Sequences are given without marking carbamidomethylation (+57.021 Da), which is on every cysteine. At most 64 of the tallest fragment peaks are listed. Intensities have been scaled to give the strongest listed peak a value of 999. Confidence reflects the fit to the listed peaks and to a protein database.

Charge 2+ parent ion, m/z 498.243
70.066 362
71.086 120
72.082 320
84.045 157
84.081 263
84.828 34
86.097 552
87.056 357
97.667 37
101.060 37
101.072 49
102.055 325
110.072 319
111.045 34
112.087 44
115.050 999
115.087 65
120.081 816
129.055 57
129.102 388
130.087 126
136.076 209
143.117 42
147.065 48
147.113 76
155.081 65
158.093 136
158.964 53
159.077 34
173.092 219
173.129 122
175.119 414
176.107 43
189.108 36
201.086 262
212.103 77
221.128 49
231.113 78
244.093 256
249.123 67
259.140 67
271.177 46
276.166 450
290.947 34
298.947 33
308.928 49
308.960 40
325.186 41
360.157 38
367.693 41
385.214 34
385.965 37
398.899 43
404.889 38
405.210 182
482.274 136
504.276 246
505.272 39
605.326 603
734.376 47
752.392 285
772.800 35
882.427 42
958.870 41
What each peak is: 72.082 -> V immonium | 84.045 -> E-H2O immonium | 87.056 -> a1 | 102.055 -> E immonium | 112.087 -> R-NH3 immonium | 115.050 -> b1 | 120.081 -> F immonium | 158.093 -> y1-NH3 | 175.119 -> y1 | 221.128 -> int(FT-CO) | 231.113 -> int(FT-H2O) | 244.093 -> b2 | 249.123 -> int(FT) | 259.140 -> y2-NH3 | 276.166 -> y2 | 367.693 -> y6-H2O++ | 405.210 -> y3 | 504.276 -> y4 | 605.326 -> y5 | 734.376 -> y6-H2O | 752.392 -> y6
Shortlist:
  [+43.0058]-AEFTVETR, 0.99
Calculated monoisotopic mass: 994.4720 Da | Cleavages seen: 7 of 7 | Source protein: Filamin-A (FLNA, P21333) | Location: 302-309

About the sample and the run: This one is from Homo sapiens. Conditions of this sample: material: lung tissue; clinical group: adjacent non-tumor lung; method: label-free LC-MS/MS, Q Exactive, basic reversed-phase fractionation; fraction: bRPLC fraction 11. The peptides come from proteins digested with trypsin. Precursor fragmentation: HCD.